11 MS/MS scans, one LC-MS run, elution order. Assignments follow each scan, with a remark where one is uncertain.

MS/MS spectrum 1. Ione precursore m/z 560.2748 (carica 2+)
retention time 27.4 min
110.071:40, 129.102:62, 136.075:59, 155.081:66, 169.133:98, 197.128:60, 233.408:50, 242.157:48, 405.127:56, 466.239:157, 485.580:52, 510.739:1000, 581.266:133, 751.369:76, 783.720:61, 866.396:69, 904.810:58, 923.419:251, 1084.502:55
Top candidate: VPGDGIDGYAR [99%]
What each peak is: 510.739 -> y10++, 923.419 -> y9, 466.239 -> y4, 581.266 -> y5, 169.133 -> a2, 751.369 -> y7, 866.396 -> y8, 155.081 -> internal PG, 197.128 -> b2, 136.075 -> imm. Y

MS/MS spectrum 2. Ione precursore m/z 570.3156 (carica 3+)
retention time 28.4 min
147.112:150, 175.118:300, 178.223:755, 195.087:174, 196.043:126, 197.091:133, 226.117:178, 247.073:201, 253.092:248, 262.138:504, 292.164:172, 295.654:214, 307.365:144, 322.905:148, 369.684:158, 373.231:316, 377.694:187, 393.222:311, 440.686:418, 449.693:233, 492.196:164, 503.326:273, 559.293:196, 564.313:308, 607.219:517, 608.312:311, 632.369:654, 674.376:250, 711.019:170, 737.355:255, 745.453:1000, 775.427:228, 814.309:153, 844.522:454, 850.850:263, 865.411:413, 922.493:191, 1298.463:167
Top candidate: HGVVSQEQVLESLKR [99%]
What each peak is: 745.453 -> y6, 632.369 -> y5, 844.522 -> y7, 865.411 -> b8, 373.231 -> y6++, 608.312 -> b6, 393.222 -> b4, 564.313 -> p-H2O+++, 175.118 -> y1, 503.326 -> y4, 737.355 -> b7, 295.654 -> b6-H2O++, 195.087 -> b2

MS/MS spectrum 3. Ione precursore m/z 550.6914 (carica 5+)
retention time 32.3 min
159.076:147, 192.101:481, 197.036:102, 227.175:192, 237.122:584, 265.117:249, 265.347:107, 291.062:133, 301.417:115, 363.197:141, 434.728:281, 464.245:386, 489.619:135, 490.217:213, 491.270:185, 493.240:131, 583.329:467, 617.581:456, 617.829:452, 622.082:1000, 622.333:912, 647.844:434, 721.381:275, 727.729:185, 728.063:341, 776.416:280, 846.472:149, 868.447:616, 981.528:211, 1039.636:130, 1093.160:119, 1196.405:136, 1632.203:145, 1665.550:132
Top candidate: YTGTEQQHLKGNNIALIFEKTSTR [90%]
What each peak is: 868.447 -> y7, 237.122 -> a2, 583.329 -> y10++, 464.245 -> y4, 434.728 -> y7++, 776.416 -> y20+++, 721.381 -> y6, 265.117 -> b2, 981.528 -> y8, 491.270 -> y8++, 846.472 -> y15++, 363.197 -> y3

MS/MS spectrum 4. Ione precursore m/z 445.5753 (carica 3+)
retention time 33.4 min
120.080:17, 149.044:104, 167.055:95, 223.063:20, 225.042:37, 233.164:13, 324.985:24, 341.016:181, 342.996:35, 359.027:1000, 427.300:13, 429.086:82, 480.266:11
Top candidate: FLDPYEVAKPR [60%]; else something else [40%]
What each peak is: 120.080 -> imm. F, 233.164 -> a2, 480.266 -> y8++

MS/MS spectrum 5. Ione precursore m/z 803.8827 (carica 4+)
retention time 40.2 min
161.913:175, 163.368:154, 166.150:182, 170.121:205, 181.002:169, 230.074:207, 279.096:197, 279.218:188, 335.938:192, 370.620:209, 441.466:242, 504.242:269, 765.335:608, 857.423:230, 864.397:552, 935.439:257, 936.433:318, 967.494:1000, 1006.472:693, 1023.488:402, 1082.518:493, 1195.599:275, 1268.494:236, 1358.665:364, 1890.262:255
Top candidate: TRC(+57.02)AFEVAAYDQGANVTYIDPNSSQIGHK [90%]
What each peak is: 967.494 -> y9, 1006.472 -> b9, 765.335 -> b6, 864.397 -> b7, 1082.518 -> y10, 1358.665 -> y12, 1195.599 -> y11, 935.439 -> b8, 279.096 -> internal YD

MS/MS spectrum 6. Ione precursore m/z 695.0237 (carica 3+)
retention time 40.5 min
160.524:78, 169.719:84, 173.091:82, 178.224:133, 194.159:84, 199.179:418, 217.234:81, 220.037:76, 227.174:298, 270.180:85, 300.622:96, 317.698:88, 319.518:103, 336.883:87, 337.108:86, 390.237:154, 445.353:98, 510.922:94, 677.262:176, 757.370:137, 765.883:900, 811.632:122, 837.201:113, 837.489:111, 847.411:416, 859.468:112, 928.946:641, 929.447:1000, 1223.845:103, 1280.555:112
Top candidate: LIYYPTVTREPFENQGR [90%]
What each peak is: 929.447 -> y15++ isotope, 765.883 -> y13++, 928.946 -> y15++, 199.179 -> a2, 227.174 -> b2, 390.237 -> b3, 757.370 -> y13-NH3++

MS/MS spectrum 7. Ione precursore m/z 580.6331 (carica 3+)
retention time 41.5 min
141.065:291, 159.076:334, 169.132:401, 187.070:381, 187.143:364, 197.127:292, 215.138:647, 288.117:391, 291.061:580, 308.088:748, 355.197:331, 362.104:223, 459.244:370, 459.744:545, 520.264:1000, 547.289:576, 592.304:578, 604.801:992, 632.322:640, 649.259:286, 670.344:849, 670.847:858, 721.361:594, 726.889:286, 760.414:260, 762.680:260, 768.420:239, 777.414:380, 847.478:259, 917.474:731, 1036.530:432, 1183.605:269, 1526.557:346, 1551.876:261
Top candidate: ADTLGVFFEKPGTETK [90%]
What each peak is: 670.847 -> y12++ isotope, 670.344 -> y12++, 632.322 -> y6, 592.304 -> y10++, 1036.530 -> y9, 288.117 -> b3, 187.070 -> b2, 777.414 -> y14++, 159.076 -> a2, 355.197 -> internal EKP, 726.889 -> y13++, 1183.605 -> y10, 760.414 -> y7, 768.420 -> y14-H2O++

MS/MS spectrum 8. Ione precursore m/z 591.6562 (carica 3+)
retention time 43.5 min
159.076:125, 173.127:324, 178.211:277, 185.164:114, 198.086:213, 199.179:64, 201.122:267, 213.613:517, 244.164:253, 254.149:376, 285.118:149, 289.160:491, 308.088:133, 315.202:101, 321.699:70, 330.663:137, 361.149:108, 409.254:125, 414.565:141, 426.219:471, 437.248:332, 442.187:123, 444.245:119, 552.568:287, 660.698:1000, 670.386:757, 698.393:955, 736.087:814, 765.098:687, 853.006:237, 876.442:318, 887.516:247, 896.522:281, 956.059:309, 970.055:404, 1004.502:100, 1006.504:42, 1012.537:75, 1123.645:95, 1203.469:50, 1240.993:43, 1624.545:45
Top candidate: SDRLVVVQDFAVEAPK [90%]
What each peak is: 670.386 -> b6, 876.442 -> y8, 244.164 -> y2, 444.245 -> y4, 315.202 -> y3, 1004.502 -> y9, 1012.537 -> b9

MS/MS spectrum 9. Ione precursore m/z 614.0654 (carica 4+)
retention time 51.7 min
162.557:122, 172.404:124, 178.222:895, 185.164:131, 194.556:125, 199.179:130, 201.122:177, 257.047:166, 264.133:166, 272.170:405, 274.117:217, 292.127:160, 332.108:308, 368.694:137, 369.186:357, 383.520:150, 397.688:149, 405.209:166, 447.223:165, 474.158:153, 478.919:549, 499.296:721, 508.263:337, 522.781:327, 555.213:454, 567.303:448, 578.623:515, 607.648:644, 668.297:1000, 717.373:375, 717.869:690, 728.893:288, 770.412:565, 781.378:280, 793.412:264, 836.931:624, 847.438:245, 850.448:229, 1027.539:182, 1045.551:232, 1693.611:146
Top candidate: SHQSDLISEDILAYLAQHERK [90%]
What each peak is: 668.297 -> b6, 836.931 -> y14++, 555.213 -> b5, 522.781 -> y8++, 332.108 -> internal SED, 728.893 -> y12++, 781.378 -> b7, 793.412 -> y13++

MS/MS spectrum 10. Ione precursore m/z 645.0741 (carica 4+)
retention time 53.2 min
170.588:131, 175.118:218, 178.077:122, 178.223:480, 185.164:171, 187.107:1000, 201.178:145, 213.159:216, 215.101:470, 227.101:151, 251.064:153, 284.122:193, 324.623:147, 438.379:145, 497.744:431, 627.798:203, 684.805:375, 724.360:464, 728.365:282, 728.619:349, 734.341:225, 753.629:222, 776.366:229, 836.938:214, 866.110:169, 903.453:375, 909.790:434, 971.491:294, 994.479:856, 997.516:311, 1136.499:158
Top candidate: IVLQLDGEEIVDC(+57.02)VPDIGYHHR [90%]
What each peak is: 994.479 -> y8, 497.744 -> y8++, 684.805 -> y11++, 997.516 -> b9, 734.341 -> y12++, 175.118 -> y1, 213.159 -> b2, 185.164 -> a2

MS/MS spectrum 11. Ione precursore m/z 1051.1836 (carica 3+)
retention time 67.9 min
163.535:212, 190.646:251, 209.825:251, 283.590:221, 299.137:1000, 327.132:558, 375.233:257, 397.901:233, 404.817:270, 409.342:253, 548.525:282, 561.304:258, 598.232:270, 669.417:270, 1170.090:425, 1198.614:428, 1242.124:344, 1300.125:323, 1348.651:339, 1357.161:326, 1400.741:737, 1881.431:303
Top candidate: YYINDSGTGNTLDLSHPC(+57.02)VLQLVTDSLR [60%]; else something else [40%]
What each peak is: 299.137 -> a2, 1400.741 -> y12, 327.132 -> b2, 1198.614 -> y22++, 1170.090 -> y21++, 1242.124 -> y23++, 375.233 -> y3

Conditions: The peptides result from digestion with trypsin. Spectra from Orbitrap Fusion Lumos, fragmentation method HCD.